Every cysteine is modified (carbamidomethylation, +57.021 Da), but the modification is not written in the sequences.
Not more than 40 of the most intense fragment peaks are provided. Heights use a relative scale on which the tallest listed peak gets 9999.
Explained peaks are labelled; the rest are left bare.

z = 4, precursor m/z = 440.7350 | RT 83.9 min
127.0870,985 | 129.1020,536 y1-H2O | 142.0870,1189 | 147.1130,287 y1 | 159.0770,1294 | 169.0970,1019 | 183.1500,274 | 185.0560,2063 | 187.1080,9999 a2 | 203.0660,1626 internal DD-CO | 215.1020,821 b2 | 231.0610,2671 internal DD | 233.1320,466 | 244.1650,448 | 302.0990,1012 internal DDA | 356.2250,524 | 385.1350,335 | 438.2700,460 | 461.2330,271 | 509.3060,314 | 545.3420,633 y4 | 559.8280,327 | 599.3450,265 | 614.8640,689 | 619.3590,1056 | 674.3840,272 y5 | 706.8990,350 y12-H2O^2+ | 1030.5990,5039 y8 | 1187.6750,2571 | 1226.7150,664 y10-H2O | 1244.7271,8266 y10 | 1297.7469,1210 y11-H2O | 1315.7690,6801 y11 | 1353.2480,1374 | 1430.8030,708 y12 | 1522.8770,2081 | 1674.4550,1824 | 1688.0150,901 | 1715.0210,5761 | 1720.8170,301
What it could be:
#1 DVDDATLSRLELERK 99%
PTMs: none | Elemental formula: C73H126N22O28 | Monoisotopic mass: 1758.9112 Da | Bond coverage: 8 of 14 | Protein: Peripherin (Prph, P21807) | Location: 200-214 | Measured neutral mass: 1758.911 Da

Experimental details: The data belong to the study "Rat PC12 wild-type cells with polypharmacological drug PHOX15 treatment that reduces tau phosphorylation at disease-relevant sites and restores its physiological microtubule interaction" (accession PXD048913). The biological material was derived from Rattus norvegicus. Proteins were digested with trypsin. Instrument | Q Exactive.